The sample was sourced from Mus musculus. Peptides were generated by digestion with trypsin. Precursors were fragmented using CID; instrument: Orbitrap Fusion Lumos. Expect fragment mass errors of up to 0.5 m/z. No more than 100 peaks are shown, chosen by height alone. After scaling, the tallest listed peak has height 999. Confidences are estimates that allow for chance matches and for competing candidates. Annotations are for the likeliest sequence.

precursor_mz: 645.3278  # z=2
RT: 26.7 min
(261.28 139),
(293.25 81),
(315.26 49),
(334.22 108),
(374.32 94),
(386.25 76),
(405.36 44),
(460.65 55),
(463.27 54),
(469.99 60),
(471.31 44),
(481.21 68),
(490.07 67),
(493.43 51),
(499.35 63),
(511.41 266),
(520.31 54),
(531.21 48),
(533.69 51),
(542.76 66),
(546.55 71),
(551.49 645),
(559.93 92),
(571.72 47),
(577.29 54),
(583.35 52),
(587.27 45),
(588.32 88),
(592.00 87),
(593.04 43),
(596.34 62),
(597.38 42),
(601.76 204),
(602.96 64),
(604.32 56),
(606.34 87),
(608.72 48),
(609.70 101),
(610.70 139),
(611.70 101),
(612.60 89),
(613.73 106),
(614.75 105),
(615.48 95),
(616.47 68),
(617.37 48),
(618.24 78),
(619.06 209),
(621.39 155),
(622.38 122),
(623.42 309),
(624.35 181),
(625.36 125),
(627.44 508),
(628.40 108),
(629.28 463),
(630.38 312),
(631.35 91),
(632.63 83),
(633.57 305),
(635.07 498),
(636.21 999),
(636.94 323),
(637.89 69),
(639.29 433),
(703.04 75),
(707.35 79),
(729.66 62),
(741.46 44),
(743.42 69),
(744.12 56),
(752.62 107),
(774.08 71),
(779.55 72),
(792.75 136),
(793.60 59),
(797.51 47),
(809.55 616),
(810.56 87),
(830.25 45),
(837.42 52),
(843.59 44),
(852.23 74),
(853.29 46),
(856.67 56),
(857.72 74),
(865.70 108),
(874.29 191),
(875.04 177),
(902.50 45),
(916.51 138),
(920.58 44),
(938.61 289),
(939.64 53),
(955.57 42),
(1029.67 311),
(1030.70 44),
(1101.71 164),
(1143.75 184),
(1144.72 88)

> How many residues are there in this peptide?
The peptide is 11 residues long.

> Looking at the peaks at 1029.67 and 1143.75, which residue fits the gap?
Subtraction gives 114.08, which matches the residue mass of asparagine (N) (114.04).

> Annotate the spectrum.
{"261.28": "y2 +NK", "374.32": "y3 +L", "511.41": "y4 +H", "639.29": "y5 +Q", "752.62": "y6 +L", "809.55": "y7 +G", "405.36": "y7 2+", "938.61": "y8 +E", "1101.71": "y9 +Y", "551.49": "y9 2+", "481.21": "b4", "779.55": "b7 +GLQ", "916.51": "b8 +H", "1029.67": "b9 +L", "1143.75": "b10 +N", "493.43": "y4-H2O", "920.58": "y8-H2O", "334.22": "b3-H2O", "463.27": "b4-H2O", "520.31": "b5-H2O", "636.21": "precursor-H2O 2+", "810.56": "y7 isotope", "939.64": "y8 isotope", "1030.70": "b9 isotope", "1144.72": "b10 isotope"}

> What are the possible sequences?
- STYEGLQHLNK: firm